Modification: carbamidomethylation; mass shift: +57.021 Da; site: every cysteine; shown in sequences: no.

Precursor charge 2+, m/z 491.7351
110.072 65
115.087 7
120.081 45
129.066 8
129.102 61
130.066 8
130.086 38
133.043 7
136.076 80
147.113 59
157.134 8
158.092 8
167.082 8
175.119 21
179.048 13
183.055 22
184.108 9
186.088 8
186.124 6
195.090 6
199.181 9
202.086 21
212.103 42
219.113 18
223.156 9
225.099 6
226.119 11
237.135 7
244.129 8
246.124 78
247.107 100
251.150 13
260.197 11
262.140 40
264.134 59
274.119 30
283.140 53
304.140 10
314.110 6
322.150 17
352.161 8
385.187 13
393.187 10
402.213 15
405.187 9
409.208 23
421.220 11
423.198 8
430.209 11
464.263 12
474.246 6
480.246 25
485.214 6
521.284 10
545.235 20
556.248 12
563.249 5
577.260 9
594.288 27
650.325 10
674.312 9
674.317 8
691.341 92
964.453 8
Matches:
- QYPNAFDK (0.99)
Calculated mass: 981.4556 Da; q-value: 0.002; Order not fixed by the main ion series: Q1-Y2
What each peak is:
110.072 65 none
115.087 7 none
120.081 45 Imm-F
129.066 8 none
129.102 61 y1-H2O
130.066 8 none
130.086 38 y1-NH3
133.043 7 none
136.076 80 Imm-Y
147.113 59 y1
157.134 8 none
158.092 8 none
167.082 8 none
175.119 21 none
179.048 13 none
183.055 22 none
184.108 9 none
186.088 8 none
186.124 6 none
195.090 6 none
199.181 9 none
202.086 21 none
212.103 42 none
219.113 18 none
223.156 9 none
225.099 6 none
226.119 11 none
237.135 7 none
244.129 8 y2-H2O
246.124 78 none
247.107 100 none
251.150 13 none
260.197 11 none
262.140 40 y2
264.134 59 a2
274.119 30 b2-H2O
283.140 53 internal PNA
304.140 10 none
314.110 6 none
322.150 17 none
352.161 8 none
385.187 13 none
393.187 10 none
402.213 15 none
405.187 9 none
409.208 23 y3
421.220 11 none
423.198 8 none
430.209 11 internal PNAF
464.263 12 none
474.246 6 none
480.246 25 y4
485.214 6 b4-H2O
521.284 10 none
545.235 20 internal PNAFD
556.248 12 b5-H2O
563.249 5 none
577.260 9 y5-NH3
594.288 27 y5
650.325 10 none
674.312 9 none
674.317 8 y6-NH3
691.341 92 y6
964.453 8 none

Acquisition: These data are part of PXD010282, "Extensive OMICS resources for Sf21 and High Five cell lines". The study's record names Spodoptera frugiperda and Trichoplusia ni. Conditions of this sample: strain: Sf21; material: cells; extract: tryptic peptides, high pH reversed-phase prefractionated; method: MaxQuant Andromeda peak list, HCD FTMS. The proteins had been digested by trypsin. Multiply charged fragments may be listed at their singly charged m/z, since the data were charge-deconvoluted.